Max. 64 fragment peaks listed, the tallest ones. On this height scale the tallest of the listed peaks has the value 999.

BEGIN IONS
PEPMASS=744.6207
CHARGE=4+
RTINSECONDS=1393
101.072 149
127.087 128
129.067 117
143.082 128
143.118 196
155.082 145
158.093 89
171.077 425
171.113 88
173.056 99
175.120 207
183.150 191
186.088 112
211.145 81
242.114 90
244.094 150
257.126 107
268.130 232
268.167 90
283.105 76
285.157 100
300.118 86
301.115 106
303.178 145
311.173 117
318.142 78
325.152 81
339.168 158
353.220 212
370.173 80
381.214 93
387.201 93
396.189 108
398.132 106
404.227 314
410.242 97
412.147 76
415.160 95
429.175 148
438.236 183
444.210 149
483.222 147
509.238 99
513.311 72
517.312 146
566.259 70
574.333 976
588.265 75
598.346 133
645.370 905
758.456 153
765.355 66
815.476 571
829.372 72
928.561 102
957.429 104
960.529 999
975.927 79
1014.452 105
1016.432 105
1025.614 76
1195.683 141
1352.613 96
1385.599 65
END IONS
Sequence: GDAGQP(+15.99)GEKGSP(+15.99)GAQGP(+15.99)P(+15.99)GAP(+15.99)GPLGIAGITGAR
Conf.: 30%
Neutral mass: 2974.454 Da
What each peak is:
175.120	y1 +R
303.178	y3 +GA
404.227	y4 +T
517.312	y5 +I
574.333	y6 +G
645.370	y7 +A
758.456	y8 +I
815.476	y9 +G
928.561	y10 +L
1025.614	y11 +P
513.311	y11²⁺
1195.683	y13 +P(+15.99)G
598.346	y13²⁺
173.056	b2 +GD
244.094	b3 +A
301.115	b4 +G
429.175	b5 +Q
975.927	b22²⁺
158.093	y1-NH3
387.201	y4-NH3
283.105	b4-H2O
412.147	b5-NH3
127.087	internal GP-CO
129.067	internal AG
143.082	internal P(+15.99)G-CO
143.118	internal LG-CO
155.082	internal GP
171.077	internal P(+15.99)G
171.113	internal LG
183.150	internal PL-CO
186.088	internal GQ
211.145	internal PL
242.114	internal QP(+15.99)
257.126	internal AGQ
268.130	internal P(+15.99)GP
268.167	internal GPL
300.118	internal P(+15.99)GE
339.168	internal AP(+15.99)GP
370.173	internal AGQP(+15.99)
381.214	internal P(+15.99)GPL
438.236	internal P(+15.99)GPLG
509.238	internal P(+15.99)GAP(+15.99)GP
101.072	imm. Q

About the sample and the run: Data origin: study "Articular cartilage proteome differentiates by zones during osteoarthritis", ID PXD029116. The sample was prepared from Homo sapiens. The sample: material: articular cartilage; extract: superficial zone. Protein cleavage by trypsin. Acquisition was done on Q Exactive.